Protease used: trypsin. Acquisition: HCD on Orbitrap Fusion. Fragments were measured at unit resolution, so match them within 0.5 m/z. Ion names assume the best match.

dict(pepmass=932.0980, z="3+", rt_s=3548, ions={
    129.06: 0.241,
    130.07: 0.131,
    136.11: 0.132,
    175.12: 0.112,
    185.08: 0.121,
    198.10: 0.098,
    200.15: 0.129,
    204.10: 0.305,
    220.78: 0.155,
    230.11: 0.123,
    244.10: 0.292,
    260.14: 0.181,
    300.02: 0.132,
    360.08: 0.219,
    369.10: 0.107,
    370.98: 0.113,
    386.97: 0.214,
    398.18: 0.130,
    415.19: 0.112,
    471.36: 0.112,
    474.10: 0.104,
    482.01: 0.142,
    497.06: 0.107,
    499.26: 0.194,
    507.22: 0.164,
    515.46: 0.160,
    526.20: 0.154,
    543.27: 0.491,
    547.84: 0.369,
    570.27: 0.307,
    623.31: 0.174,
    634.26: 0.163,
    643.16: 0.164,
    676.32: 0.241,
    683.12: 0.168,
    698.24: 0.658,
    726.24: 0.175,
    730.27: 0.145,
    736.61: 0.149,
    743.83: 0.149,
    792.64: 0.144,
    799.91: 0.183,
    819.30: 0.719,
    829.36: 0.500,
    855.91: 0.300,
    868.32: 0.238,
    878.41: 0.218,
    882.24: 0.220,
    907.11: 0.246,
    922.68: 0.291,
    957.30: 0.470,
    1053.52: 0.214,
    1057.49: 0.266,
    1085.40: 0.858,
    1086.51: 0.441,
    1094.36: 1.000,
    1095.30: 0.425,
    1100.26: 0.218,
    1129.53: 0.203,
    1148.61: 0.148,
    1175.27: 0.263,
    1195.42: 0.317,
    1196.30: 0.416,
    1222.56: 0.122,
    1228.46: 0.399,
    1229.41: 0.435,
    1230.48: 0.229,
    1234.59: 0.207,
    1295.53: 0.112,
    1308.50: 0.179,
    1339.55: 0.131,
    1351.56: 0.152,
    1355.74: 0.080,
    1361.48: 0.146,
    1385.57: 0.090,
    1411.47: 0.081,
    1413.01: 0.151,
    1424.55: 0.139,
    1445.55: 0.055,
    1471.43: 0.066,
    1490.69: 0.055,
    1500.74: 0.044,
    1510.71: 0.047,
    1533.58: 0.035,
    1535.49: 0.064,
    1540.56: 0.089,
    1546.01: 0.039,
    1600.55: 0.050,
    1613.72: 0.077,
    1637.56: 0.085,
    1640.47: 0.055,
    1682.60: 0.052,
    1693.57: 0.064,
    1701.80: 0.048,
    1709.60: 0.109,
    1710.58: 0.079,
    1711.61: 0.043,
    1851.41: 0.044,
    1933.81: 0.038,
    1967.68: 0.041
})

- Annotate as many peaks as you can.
  - 129.06: a1
- 204.10: y2
- 360.08: y4
- 398.18: b3
- 415.19: b7++
- 499.26: b4 or y9++
- 507.22: y5
- 543.27: b9++
- 547.84: y10++
- 570.27: b5
- 698.24: b6
- 736.61: b13++
- 829.36: b7
- 882.24: y8
- 957.30: b8 or b17++
- 1057.49: a9
- 1085.40: b9
- 1086.51: b9 13C
- 1094.36: y10
- 1095.30: y10 13C
- 1148.61: y21++
- 1195.42: y11
- 1682.60: b15-H2O
- 1709.60: y16
- 1710.58: y16 13C

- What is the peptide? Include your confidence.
    RQITAQMQQPDSSQTPDMEDFGVGK [99%]

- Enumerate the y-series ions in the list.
  y2, y4, y5, y8, y10, y11, y16 and y21.

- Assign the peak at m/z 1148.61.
  The peak at m/z 1148.61 is the ion y21++, which here means the last 21 residues (AQMQQPDSSQTPDMEDFGVGK), charge 2+.

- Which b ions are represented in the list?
  b3, b5, b6, b7, b9 and b13.